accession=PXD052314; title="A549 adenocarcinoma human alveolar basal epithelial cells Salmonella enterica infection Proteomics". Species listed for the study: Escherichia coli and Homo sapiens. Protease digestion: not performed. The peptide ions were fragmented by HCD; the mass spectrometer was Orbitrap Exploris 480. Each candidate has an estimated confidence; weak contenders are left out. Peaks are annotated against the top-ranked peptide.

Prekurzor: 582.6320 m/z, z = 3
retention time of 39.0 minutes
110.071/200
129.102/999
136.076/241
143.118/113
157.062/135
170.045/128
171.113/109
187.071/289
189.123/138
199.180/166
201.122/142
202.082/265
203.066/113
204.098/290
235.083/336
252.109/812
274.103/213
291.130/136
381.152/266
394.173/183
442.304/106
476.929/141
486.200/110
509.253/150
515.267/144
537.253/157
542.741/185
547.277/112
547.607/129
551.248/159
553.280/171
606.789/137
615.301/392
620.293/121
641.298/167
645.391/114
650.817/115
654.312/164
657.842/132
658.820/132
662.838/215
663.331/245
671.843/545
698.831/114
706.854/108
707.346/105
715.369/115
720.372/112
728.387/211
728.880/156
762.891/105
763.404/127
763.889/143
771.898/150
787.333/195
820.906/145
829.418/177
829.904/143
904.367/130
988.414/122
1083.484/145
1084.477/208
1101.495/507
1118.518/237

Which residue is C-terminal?
Residue: alanine (A).

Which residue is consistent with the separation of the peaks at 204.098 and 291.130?
A gap of 87.032 fits serine (S), residue mass 87.032.

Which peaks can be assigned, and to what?
y2 = 204.098 | y3 = 291.130 | y6 = 645.391 | b2 = 252.109 | b3 = 381.152 | b4 = 509.253 | b6 = 787.333 | b6++ = 394.173 | b8 = 988.414 | b9 = 1101.495 | b9++ = 551.248 | b10++ = 615.301 | b11++ = 671.843 | b12++ = 728.387 | b13++ = 771.898 | y2-NH3 = 187.071 | y3-NH3 = 274.103 | b2-NH3 = 235.083 | b8-NH3++ = 486.200 | b9-H2O = 1083.484 | b9-NH3 = 1084.477 | b9-NH3++ = 542.741 | b10-NH3++ = 606.789 | b11-H2O++ = 662.838 | b11-NH3++ = 663.331 | b13-H2O++ = 762.891 | internal SL = 201.122 | internal NS = 202.082 | internal SLKI = 442.304 | immonium H = 110.071 | immonium Y = 136.076

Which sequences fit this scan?
NHEKYDNSLKIISNA
Posterior probability: 0.99
Alternatives: none close

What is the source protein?
Glyceraldehyde-3-phosphate dehydrogenase (GAPDH, P04406, Homo sapiens), residues 136 to 150.

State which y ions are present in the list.
y2, y3 and y6.